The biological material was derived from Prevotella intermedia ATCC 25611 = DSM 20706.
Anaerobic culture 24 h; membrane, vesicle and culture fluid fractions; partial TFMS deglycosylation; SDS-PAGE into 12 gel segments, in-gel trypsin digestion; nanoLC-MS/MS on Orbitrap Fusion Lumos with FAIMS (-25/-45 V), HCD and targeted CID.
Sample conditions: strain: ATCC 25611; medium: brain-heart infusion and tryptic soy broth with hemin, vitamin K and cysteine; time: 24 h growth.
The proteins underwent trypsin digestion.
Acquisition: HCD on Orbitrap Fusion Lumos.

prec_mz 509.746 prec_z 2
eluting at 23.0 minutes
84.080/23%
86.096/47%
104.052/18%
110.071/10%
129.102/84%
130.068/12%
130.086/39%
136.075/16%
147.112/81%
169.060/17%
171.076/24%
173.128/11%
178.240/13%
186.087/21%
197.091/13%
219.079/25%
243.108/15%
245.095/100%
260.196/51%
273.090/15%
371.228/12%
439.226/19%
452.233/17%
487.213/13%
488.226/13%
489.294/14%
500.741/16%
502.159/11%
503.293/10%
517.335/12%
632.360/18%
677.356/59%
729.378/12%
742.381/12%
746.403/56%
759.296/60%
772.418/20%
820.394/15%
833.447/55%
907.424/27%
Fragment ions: y(1) +K (147.11), y(2) +I (260.20), y(4) +KE (517.34), y(5) +D (632.36), y(6) +N (746.40), y(7)^2 +M (439.23), b(2) +[Delta:H(2)C(2)]-DM (273.09), b(4) +ND (502.16), b(6) +KE (759.30), y(1)-H2O (129.10), y(1)-NH3 (130.09), y(3)-H2O (371.23), y(6)-NH3 (729.38), a(2) (245.10), precursor-H2O^2 (500.74), int. NDKE (487.21), K-NH3 immonium (84.08), L/I immonium (86.10), M immonium (104.05)
Best hit: [Delta:H(2)C(2)]-DMNDKEIK
P(correct): 85%
Calculated monoisotopic mass: 1017.4801 Da
Bond coverage: 6 of 7
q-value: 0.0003
Measured neutral mass: 1017.477 Da